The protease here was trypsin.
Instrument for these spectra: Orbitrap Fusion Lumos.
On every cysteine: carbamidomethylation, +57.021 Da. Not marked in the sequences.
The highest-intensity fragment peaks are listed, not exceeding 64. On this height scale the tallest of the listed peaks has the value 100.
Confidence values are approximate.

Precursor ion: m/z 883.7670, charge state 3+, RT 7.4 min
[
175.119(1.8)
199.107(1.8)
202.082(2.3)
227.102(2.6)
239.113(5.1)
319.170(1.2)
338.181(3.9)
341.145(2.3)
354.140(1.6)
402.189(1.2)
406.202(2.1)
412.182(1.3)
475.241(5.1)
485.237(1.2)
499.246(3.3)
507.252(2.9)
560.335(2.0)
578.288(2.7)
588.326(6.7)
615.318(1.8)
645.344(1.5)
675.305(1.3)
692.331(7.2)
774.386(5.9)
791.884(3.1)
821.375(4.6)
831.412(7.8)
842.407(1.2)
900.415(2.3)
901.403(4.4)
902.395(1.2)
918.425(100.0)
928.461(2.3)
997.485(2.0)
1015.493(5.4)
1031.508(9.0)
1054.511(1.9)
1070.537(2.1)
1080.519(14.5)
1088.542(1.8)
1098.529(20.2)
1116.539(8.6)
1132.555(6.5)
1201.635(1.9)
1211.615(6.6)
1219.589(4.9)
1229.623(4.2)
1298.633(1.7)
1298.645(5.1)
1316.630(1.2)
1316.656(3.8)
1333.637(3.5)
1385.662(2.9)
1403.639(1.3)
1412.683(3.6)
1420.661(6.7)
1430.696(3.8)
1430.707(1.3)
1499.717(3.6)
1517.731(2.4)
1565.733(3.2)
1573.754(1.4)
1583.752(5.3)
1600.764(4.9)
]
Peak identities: 175.119 y1; 199.107 int. PE-CO; 202.082 int. SN; 227.102 int. PE; 239.113 b2; 319.170 y3; 338.181 b3; 341.145 int. PEN; 402.189 y8-H2O(2+); 406.202 y4; 412.182 int. PENA; 475.241 b4; 499.246 b10-H2O(2+); 507.252 y5; 578.288 y6; 588.326 b5; 615.318 b12(2+); 645.344 b6; 675.305 y7-NH3; 692.331 y7; 774.386 b7; 821.375 y8; 831.412 b8; 900.415 y9-H2O; 901.403 y9-NH3; 918.425 y9; 928.461 b9; 997.485 b10-H2O; 1015.493 b10; 1031.508 y10; 1088.542 a11; 1098.529 b11-H2O; 1116.539 b11; 1132.555 y11; 1201.635 a12; 1211.615 b12-H2O; 1219.589 y12; 1229.623 b12; 1298.645 b13-H2O; 1316.656 b13; 1333.637 y13; 1403.639 y14-NH3; 1412.683 b14-H2O; 1420.661 y14; 1430.707 b14; 1499.717 b15-H2O; 1517.731 b15; 1600.764 b16-H2O
Best candidate: THVHIGEGPSTISNSTIPENATSSGR, almost certain
Modifications: none; Calculated monoisotopic mass: 2648.2790 Da; Precursor mass error: +0.1 ppm; Intensity explained: 86%; Bonds covered: 23 of 25; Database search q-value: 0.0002; Residues the ladder does not order: T1-H2, S24-G25